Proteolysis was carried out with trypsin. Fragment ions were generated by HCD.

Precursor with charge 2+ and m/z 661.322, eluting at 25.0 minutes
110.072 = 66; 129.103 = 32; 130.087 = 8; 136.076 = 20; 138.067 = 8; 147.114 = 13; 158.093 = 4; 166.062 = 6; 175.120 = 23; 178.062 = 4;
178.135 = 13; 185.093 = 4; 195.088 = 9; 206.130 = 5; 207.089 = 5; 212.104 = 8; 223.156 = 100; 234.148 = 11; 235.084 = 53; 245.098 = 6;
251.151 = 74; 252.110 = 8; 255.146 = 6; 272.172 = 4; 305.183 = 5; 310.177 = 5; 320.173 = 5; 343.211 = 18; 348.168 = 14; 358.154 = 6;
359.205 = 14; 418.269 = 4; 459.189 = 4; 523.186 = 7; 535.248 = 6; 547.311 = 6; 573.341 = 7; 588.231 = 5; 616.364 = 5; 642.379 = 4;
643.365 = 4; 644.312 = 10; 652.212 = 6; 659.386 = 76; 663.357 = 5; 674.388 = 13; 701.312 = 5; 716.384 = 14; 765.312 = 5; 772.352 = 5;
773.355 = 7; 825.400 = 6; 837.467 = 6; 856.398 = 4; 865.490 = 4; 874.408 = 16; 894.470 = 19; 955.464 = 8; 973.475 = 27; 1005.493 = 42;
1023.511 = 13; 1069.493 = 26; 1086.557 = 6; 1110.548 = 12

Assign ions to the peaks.
imm Y at 136.08, y1-17 at 158.09, y1 at 175.12, b2 at 212.10, y3 at 359.21, y5 at 573.34, y6 at 674.39, y8 at 894.47, y9 at 1023.51, y10 at 1110.55

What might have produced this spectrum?
NPSEGYTTLPSR (prob. 0.98)
Likely co-fragmented peptide: HLPM[Oxidation]YDELASK, charge 2, m/z 660.32; its peaks: y1 at 147.11, y2 at 234.15, b2 at 251.15, y3 at 305.18, y4 at 418.27, y5 at 547.31, y7 at 825.40, y9 at 1069.49